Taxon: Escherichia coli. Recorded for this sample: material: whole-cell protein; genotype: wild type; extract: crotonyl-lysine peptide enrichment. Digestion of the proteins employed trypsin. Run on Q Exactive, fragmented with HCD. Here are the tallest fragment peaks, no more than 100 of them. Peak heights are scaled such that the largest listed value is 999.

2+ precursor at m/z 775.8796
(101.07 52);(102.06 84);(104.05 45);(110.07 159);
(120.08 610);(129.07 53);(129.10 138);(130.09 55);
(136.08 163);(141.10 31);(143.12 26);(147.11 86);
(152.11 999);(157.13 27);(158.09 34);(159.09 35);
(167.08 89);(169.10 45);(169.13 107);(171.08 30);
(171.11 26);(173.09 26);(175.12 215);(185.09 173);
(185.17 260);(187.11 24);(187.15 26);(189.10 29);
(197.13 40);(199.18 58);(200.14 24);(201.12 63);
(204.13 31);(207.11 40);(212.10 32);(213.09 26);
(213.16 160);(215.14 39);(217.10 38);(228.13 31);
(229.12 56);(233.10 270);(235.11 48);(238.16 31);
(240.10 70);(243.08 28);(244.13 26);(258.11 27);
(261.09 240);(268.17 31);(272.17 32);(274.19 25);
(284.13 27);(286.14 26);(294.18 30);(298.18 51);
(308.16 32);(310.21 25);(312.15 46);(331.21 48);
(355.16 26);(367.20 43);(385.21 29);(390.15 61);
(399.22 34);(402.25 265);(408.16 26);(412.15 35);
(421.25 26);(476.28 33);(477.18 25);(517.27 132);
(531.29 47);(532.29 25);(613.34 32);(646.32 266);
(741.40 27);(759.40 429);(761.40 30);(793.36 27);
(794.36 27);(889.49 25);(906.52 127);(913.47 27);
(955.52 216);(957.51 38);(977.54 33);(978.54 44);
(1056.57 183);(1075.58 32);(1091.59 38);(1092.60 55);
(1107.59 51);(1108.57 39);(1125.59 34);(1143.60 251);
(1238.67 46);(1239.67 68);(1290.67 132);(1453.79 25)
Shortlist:
1. EMFSTK[Crotonyl]LEDAGVR (99%)
Precursor mass error: +0.0 ppm
Bonds covered: 11 of 12
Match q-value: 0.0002
From protein: Putative acid--amine ligase YgiC (ygiC, P0ADT7)
Observed mass: 1549.745 Da
Labelled peaks: 120.08 = immonium F; 759.40 = y7; 233.10 = a2; 646.32 = y6; 402.25 = y4; 1143.60 = y10; 261.09 = b2; 955.52 = y8; 175.12 = y1; 1056.57 = y9; 1290.67 = y11; 517.27 = y5; 102.06 = a1; 390.15 = b3-H2O; 129.07 = internal-AG; 101.07 = internal-AG-CO; 298.18 = internal-TK[Crotonyl]; 331.21 = y3; 235.11 = internal-FS; 104.05 = immonium M; 367.20 = internal-STK[Crotonyl]-H2O; 207.11 = internal-FS-CO; 217.10 = internal-FS-H2O; 158.09 = y1-NH3; 1125.59 = y10-H2O; 228.13 = internal-AGV; 385.21 = internal-STK[Crotonyl]; 243.08 = b2-H2O; 408.16 = b3; 477.18 = b4-H2O; 274.19 = y2; 310.21 = internal-K[Crotonyl]L